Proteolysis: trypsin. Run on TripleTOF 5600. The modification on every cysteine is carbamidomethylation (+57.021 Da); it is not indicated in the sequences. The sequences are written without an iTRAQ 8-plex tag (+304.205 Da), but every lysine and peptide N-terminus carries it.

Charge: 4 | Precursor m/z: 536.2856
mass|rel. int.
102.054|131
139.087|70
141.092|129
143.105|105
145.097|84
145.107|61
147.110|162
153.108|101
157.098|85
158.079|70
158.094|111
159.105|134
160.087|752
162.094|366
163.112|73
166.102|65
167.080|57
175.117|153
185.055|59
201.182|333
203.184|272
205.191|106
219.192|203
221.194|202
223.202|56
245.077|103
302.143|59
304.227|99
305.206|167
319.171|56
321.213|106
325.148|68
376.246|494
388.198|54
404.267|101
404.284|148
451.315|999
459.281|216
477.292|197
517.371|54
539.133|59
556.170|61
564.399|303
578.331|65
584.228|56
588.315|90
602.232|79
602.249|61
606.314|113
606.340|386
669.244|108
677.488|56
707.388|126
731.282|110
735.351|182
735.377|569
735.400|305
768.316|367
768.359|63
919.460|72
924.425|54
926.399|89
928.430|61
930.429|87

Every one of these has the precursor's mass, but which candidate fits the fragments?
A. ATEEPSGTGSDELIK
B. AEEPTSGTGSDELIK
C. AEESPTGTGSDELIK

Candidate A. A count of matched b and y ions gives 8 for A, 5 for B and 5 for C.

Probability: 99%
Matched peaks: 451.315 [y1] | 735.377 [b4] | 376.246 [b1] | 606.340 [b3] | 564.399 [y2] | 459.281 [b2-H2O] | 477.292 [b2] | 102.054 [immonium E] | 919.460 [b6] | 578.331 [a3] | 677.488 [y3]